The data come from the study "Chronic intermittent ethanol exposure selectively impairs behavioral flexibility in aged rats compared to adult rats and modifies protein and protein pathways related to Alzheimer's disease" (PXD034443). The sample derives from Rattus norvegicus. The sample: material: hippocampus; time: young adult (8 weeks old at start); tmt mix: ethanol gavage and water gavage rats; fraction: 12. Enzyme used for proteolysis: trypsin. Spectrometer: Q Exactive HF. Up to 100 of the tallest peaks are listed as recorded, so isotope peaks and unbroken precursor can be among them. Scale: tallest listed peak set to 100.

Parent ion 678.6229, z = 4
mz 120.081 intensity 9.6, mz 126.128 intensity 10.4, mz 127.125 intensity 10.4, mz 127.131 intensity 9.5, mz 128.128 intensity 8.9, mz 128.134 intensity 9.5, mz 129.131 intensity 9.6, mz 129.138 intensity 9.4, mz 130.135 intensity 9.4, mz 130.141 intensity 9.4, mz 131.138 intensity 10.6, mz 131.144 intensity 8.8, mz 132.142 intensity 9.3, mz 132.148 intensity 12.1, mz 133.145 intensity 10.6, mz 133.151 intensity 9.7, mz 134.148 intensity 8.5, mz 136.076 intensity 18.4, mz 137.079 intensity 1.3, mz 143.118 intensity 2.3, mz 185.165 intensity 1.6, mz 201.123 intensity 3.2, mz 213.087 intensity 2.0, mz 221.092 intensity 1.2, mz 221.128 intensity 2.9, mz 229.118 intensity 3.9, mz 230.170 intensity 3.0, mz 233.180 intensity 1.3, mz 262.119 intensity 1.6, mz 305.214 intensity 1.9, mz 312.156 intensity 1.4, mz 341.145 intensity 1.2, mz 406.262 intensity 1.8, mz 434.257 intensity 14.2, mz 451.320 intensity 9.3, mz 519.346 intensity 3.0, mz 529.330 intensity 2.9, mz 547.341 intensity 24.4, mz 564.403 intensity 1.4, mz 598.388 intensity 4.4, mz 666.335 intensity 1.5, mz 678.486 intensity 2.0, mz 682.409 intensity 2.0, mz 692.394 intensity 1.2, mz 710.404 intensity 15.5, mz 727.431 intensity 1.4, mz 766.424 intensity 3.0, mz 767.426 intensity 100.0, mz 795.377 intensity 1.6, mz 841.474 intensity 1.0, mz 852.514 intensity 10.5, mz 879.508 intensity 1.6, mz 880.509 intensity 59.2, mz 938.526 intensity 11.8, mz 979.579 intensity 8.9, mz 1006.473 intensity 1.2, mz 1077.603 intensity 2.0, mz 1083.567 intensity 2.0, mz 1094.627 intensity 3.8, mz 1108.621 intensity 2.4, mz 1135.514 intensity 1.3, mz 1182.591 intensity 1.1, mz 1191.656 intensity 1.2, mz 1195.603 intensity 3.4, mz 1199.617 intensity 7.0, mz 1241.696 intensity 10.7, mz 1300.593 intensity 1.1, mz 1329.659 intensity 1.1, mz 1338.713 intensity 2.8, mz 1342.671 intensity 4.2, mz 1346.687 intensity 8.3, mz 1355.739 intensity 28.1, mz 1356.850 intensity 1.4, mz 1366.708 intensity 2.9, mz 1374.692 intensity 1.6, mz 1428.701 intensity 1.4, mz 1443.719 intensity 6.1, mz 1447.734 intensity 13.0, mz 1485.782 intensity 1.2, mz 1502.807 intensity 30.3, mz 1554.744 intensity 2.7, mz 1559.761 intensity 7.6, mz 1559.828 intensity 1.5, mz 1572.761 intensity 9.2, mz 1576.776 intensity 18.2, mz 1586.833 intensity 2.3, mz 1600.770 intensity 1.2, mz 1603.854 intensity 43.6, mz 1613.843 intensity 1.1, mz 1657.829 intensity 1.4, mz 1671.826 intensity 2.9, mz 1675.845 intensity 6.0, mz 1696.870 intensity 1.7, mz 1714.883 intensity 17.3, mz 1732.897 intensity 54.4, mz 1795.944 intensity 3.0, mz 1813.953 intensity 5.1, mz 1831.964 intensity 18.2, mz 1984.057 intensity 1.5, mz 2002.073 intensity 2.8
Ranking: {"[TMTpro]-EIYGLVETFNFRPNEFK[TMTpro]": "near certain, 99%"}
Modified residues: a TMTpro tag on the N-terminus and a TMTpro tag on K17
Elemental formula: C115[13C]14H193N25[15N]4O34
Calculated mass: 2710.4616 Da
Explained intensity: 83%
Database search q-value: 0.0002
Source protein: ATP synthase mitochondrial F1 complex assembly factor 1 (Predicted), isoform CRA_a (Atpaf1, A6JZ48)
Position in protein: 306-322
Measured neutral mass: 2710.462 Da
Residues whose order the peaks leave open: none
Peak annotations: 451.320 (y1) | 598.388 (y2) | 727.431 (y3) | 841.474 (y4) | 938.526 (y5) | 1094.627 (y6) | 1241.696 (y7) | 1355.739 (y8) | 1502.807 (y9) | 1603.854 (y10) | 1732.897 (y11) | 1831.964 (y12) | 2002.073 (y14) | 434.257 (b1) | 547.341 (b2) | 710.404 (b3) | 767.426 (b4) | 880.509 (b5) | 979.579 (b6) | 1108.621 (b7) | 1077.603 (y6-NH3) | 1485.782 (y9-NH3) | 1586.833 (y10-NH3) | 1714.883 (y11-H2O) | 1813.953 (y12-H2O) | 1984.057 (y14-H2O) | 529.330 (b2-H2O) | 692.394 (b3-H2O) | 1191.656 (b8-H2O) | 406.262 (a1) | 519.346 (a2) | 682.409 (a3) | 852.514 (a5) | 201.123 (internal VE-CO) | 221.092 (internal YG) | 229.118 (internal VE) | 262.119 (internal FN) | 341.145 (internal PNE) | 120.081 (Imm-F) | 136.076 (Imm-Y) | 305.214 (cleaved tag) | 126.128 (tag reporter) | 127.125 (tag reporter) | 127.131 (tag reporter) | 128.128 (tag reporter) | 128.134 (tag reporter) | 129.131 (tag reporter) | 129.138 (tag reporter) | 130.135 (tag reporter) | 130.141 (tag reporter) | 131.138 (tag reporter) | 131.144 (tag reporter) | 132.142 (tag reporter) | 132.148 (tag reporter) | 133.145 (tag reporter) | 133.151 (tag reporter) | 134.148 (tag reporter) | 137.079 (Imm-Y isotope)